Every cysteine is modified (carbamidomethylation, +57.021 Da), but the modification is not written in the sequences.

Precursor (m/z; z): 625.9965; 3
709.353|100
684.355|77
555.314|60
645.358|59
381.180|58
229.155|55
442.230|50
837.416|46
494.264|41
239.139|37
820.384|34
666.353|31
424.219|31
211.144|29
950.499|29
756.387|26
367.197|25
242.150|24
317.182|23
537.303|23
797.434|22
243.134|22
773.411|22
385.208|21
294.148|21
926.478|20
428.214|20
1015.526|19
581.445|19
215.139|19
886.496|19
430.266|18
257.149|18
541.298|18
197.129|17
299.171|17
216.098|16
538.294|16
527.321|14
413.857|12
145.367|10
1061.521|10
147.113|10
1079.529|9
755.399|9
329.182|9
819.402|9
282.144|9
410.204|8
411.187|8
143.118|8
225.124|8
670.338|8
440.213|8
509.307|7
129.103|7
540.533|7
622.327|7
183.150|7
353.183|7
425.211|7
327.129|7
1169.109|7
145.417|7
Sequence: [Acetyl]-TLQGLEIELQSQLSM[Oxidation]K
Conf.: low, 45%
Close rivals: [Acetyl]-TIQGLEIELQSQLSM[Oxidation]K [low, 45%]
I/L variants: identical fragment masses.
Identified fragments under the best match: 709.353 y6, 684.355 b6, 555.314 b5, 645.358 y6-CH4SO, 381.180 y3, 229.155 a2, 442.230 b4, 837.416 y7, 494.264 y4, 239.139 b2-H2O, 820.384 y7-NH3, 666.353 b6-H2O, 424.219 b4-H2O, 950.499 y8, 367.197 b3-H2O, 242.150 int LQ, 317.182 y3-CH4SO, 537.303 b5-H2O, 797.434 b7, 243.134 int LE, 773.411 y7-CH4SO, 385.208 b3, 294.148 y2, 926.478 b8, 428.214 int QGLE, 215.139 int LE-CO, 886.496 y8-CH4SO, 430.266 y4-CH4SO, 257.149 b2, 299.171 int LQG, 216.098 int QS, 538.294 b5-NH3, 527.321 a5, 1061.521 y9-H2O, 147.113 y1, 1079.529 y9, 329.182 int LQS, 819.402 y7-H2O, 410.204 y7-H2O²⁺, 225.124 int LE-H2O, 129.103 y1-H2O, 622.327 y5

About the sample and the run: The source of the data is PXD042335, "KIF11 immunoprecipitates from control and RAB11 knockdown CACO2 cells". Species of origin: Homo sapiens. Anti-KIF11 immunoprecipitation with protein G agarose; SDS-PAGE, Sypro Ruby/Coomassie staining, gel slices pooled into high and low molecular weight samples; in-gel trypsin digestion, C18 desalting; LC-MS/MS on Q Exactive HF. Digest: trypsin. Fragmentation was carried out by HCD, with Q Exactive HF as the instrument.